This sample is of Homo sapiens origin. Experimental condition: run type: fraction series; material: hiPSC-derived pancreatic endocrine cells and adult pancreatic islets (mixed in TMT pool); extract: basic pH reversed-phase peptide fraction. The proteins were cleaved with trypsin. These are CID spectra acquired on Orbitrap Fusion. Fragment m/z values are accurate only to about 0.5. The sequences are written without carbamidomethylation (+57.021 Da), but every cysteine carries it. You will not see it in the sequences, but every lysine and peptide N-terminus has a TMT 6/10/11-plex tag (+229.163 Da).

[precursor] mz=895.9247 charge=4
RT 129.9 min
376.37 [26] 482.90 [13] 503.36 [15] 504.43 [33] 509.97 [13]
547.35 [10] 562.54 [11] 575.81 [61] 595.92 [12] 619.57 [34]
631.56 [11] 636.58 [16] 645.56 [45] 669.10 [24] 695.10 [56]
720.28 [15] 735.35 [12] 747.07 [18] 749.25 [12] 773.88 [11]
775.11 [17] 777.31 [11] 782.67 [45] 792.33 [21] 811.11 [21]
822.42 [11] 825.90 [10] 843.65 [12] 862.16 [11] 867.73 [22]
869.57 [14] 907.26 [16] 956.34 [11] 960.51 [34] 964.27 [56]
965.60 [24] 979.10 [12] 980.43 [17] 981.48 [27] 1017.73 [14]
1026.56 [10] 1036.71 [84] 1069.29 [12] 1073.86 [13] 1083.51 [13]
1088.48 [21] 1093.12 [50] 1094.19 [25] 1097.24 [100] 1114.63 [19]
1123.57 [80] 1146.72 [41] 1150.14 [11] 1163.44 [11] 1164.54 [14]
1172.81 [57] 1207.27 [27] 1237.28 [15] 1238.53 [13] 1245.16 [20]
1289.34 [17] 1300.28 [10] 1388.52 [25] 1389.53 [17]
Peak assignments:
376.37	y1 +K
504.43	y2 +Q
735.35	y4 +CA
792.33	y5 +G
907.26	y6 +D
964.27	y7 +G
482.90	y7(2+)
575.81	y8(2+) +W
619.57	y9(2+) +S
669.10	y10(2+) +V
747.07	y12(2+) +GV
811.11	y13(2+) +Q
867.73	y14(2+) +L
1097.24	y18(2+)
1146.72	y19(2+) +V
720.28	b4
777.31	b5 +G
1388.52	b12
1073.86	b19(2+)
1172.81	b21(2+) +VV
1207.27	b22-H2O(2+)
1300.28	b23-H2O(2+)
1389.53	b12+i
ID: DSCQGDSGGPVVCNGQLQGVVSWGDGCAQK (secure, 99%)
Modifications: only the fixed ones
Molecular formula: C141[13C]8H236N42[15N]2O52S3
Calculated mass: 3579.6546 Da
Matched intensity: 43%
Source protein: Serine protease 1 (PRSS1, P07477)
Order not fixed by the main ion series: D1-Q4, D6-V11, C13-Q16, C27-A28